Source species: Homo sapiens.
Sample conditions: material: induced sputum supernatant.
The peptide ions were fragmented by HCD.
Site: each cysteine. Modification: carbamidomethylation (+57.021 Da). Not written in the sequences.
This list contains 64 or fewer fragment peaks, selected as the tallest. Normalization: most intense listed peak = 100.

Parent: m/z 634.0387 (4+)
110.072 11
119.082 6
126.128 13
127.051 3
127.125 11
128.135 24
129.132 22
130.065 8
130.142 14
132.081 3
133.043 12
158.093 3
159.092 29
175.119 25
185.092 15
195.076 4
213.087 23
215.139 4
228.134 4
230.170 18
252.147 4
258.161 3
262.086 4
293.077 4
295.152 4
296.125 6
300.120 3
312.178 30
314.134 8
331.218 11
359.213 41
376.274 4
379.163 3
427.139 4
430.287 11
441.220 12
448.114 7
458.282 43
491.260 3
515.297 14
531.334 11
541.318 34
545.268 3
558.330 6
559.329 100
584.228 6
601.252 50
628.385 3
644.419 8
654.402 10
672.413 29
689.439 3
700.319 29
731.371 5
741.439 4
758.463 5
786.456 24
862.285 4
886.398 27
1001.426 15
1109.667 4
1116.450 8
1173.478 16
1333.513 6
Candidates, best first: {"TKEVTINPDTTCGN[+0.9840]DWVCEHR": "75%", "TKEVTINPDTTCGNDWVCEHR as its M+1 isotope": "15%"}
The extra dalton could be deamidation or an isotope peak.
Precursor neutral mass: 2532.126 Da
Fragment annotation (top candidate): 110.072 -> imm(H) | 133.043 -> imm(C(cam)) | 158.093 -> y1-NH3 | 159.092 -> imm(W) | 175.119 -> y1 | 295.152 -> y2-NH3 | 296.125 -> int(PDT-H2O) | 312.178 -> y2 | 314.134 -> int(PDT) | 427.139 -> int(CEH) | 441.220 -> y3 | 448.114 -> int(CGN[+0.9840]D) | 584.228 -> y4-NH3 | 601.252 -> y4 | 700.319 -> y5 | 886.398 -> y6 | 1001.426 -> y7 | 1116.450 -> y8 | 1173.478 -> y9 | 1333.513 -> y10